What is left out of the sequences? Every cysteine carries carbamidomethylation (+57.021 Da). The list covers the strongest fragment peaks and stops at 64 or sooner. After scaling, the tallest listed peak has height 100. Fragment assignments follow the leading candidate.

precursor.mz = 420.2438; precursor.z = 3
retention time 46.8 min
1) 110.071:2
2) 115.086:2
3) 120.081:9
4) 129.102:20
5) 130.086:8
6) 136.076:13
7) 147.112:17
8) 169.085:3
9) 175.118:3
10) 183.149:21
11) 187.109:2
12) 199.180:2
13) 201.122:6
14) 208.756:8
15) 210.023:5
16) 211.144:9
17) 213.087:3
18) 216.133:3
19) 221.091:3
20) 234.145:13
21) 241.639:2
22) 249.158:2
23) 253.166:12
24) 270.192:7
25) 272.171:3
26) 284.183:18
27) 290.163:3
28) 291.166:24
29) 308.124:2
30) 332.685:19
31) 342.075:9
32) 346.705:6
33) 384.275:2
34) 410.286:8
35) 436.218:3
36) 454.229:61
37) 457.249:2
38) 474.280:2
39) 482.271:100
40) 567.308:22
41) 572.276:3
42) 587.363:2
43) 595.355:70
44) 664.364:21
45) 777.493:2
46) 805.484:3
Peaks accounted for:
147.112 y1
234.145 y2
291.166 y3
454.229 y4
567.308 y5
664.364 y6
332.685 y6++
270.192 b2
482.271 b4
241.639 b4++
595.355 b5
346.705 b6++
805.484 b7
129.102 y1-H2O
130.086 y1-NH3
216.133 y2-H2O
436.218 y4-H2O
253.166 b2-NH3
175.118 b3-H2O++
777.493 a7
183.149 internal-LP-CO
211.144 internal-LP
213.087 internal-PD
221.091 internal-YG
308.124 internal-YGS
136.076 immonium Y
Call: LRPDLPIYGSK (99%)
Mods: none | Calculated mass: 1257.7081 Da | Precursor mass error: +1.1 ppm | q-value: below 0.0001 | Protein's organism: Amycolatopsis mediterranei | Measured neutral mass: 1257.710 Da

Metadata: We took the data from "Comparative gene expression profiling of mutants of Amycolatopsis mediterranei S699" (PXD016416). The analysed material came from Amycolatopsis mediterranei S699. Experimental condition: material: cells. The protein sample was treated with trypsin for digestion. The mass spectrometer was Q Exactive.